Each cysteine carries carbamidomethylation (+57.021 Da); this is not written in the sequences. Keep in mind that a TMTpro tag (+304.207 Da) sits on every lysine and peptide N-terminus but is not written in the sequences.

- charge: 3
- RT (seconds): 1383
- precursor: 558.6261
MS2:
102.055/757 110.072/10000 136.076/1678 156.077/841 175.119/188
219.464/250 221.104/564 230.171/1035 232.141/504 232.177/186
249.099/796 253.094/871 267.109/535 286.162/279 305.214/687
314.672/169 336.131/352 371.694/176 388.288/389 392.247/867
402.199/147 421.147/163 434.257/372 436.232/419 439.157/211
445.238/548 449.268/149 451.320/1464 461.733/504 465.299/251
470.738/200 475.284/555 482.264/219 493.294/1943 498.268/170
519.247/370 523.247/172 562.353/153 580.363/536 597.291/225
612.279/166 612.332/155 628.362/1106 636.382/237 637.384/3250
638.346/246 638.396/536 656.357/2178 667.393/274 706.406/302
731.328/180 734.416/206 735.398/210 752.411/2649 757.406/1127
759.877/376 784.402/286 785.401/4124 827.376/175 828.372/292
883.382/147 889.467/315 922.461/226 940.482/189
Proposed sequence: STYEHN[Deamidated]GEK
Match confidence: high
Lower-ranked matches: none
Modifications: deamidation on N6
Elemental formula: C60[13C]14H114N14[15N]4O25
Monoisotopic mass: 1672.8554 Da
Explained intensity: 79%
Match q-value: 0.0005
Order not shown by the fragments: none
Fragment assignments: 102.06 (immonium E), 110.07 (immonium H), 136.08 (immonium Y), 249.10 (int(EH-18)), 253.09 (int(HN[Deamidated])), 267.11 (int(EH)), 305.21 (cleaved tag), 392.25 (b1), 436.23 (y5-18^2+), 439.16 (int(EHN[Deamidated]G)), 445.24 (y5^2+), 451.32 (y1), 461.73 (b5^2+), 465.30 (a2), 475.28 (b2-18), 493.29 (b2), 519.25 (b6^2+), 562.35 (y2-18), 580.36 (y2), 612.28 (b8^2+), 628.36 (a3), 637.38 (y3), 638.35 (b3-18), 656.36 (b3), 752.41 (y4), 757.41 (a4), 785.40 (b4), 889.47 (y5), 922.46 (b5)

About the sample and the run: Derived from Arabidopsis thaliana. Nine-day-old seedlings were lysed in SDT buffer, digested with trypsin by FASP, and 100 µg peptides per sample were TMT-labelled. The pooled peptides were fractionated and analysed by LC-MS/MS on a Q Exactive HF. Proteolysis: trypsin. The peptide ions were fragmented by HCD; the mass spectrometer was Q Exactive HF.